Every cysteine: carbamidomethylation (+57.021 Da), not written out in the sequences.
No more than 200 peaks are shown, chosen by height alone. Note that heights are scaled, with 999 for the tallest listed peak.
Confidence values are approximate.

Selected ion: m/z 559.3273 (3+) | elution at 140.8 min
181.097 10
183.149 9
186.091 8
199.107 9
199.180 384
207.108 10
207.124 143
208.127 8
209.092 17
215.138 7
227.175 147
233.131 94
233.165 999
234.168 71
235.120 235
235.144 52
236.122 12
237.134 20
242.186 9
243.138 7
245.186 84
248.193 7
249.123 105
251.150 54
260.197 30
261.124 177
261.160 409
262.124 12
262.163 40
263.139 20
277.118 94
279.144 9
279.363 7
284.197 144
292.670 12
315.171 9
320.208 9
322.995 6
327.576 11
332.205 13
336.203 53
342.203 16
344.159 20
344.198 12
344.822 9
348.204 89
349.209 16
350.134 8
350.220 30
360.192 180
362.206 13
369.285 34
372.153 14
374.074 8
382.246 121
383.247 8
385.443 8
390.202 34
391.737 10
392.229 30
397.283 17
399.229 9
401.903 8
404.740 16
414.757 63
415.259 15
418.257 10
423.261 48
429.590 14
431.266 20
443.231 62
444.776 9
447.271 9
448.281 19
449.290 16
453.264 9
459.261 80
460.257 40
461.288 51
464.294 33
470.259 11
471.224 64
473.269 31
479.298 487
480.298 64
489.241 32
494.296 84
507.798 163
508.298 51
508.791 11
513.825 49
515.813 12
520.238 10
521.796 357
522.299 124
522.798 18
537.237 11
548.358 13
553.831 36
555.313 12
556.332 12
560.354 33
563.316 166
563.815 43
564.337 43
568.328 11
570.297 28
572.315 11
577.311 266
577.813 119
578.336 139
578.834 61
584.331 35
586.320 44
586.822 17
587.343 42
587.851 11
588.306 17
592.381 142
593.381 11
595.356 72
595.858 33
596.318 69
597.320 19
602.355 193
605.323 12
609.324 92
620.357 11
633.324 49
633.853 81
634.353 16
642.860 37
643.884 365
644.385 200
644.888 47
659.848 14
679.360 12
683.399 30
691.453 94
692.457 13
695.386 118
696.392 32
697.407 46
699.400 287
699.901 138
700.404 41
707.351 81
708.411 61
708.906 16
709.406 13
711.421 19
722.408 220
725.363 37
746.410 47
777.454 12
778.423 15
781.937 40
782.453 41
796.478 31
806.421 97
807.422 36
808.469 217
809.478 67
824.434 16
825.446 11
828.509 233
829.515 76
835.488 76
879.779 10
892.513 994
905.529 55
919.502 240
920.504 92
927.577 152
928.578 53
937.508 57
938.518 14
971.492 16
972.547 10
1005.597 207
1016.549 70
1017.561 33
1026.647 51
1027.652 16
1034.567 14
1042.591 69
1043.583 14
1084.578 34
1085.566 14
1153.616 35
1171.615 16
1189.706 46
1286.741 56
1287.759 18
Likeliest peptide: LFEPYVVHVLPHLL
Reliability: very strong
Monoisotopic mass: 1674.9497 Da
Intensity explained: 41%
From protein: Stalled ribosome sensor GCN1 (GCN1, Q92616)
Protein's organism: Homo sapiens
Order not shown by the fragments: none
Ion assignments:
* 227.175 = y_2-H2O
* 233.165 = a_2
* 234.168 = a_2 13C
* 245.186 = y_2
* 261.160 = b_2
* 262.163 = b_2 13C
* 336.203 = internal-VVH
* 348.204 = internal-LPH
* 349.209 = internal-LPH 13C
* 350.220 = internal-HVL
* 360.192 = internal-PYV
* 362.206 = a_3
* 382.246 = y_3
* 383.247 = y_3 13C
* 390.202 = b_3
* 414.757 = y_7^2+
* 415.259 = y_7^2+ 13C
* 429.590 = y_11^3+
* 447.271 = internal-HVLP
* 449.290 = internal-VHVL
* 459.261 = internal-PYVV
* 461.288 = y_4-H2O
* 464.294 = y_8^2+
* 479.298 = y_4
* 480.298 = y_4 13C
* 513.825 = y_9^2+
* 537.237 = internal-FEPY
* 592.381 = y_5
* 593.381 = y_5 13C
* 595.356 = y_10^2+
* 595.858 = y_10^2+ 13C
* 596.318 = internal-PYVVH
* 597.320 = internal-PYVVH 13C
* 643.884 = y_11^2+
* 644.385 = y_11^2+ 13C
* 644.888 = y_11^2+ 13C2
* 691.453 = y_6
* 692.457 = y_6 13C
* 695.386 = internal-PYVVHV
* 696.392 = internal-PYVVHV 13C
* 699.400 = y_12-H2O^2+
* 699.901 = y_12-H2O^2+ 13C
* 700.404 = y_12-H2O^2+ 13C2
* 708.411 = y_12^2+
* 781.937 = y_13^2+
* 828.509 = y_7
* 829.515 = y_7 13C
* 927.577 = y_8
* 928.578 = y_8 13C
* 1026.647 = y_9
* 1027.652 = y_9 13C
* 1084.578 = b_9
* 1189.706 = y_10

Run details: This sample is of Homo sapiens origin. Sample details: run type: fraction series; material: cell lysate tryptic digest; method: 2D SCX-RP UHPLC-MS/MS, long gradients; fraction: SCX 500 mM salt step. Which fragmentation method? HCD.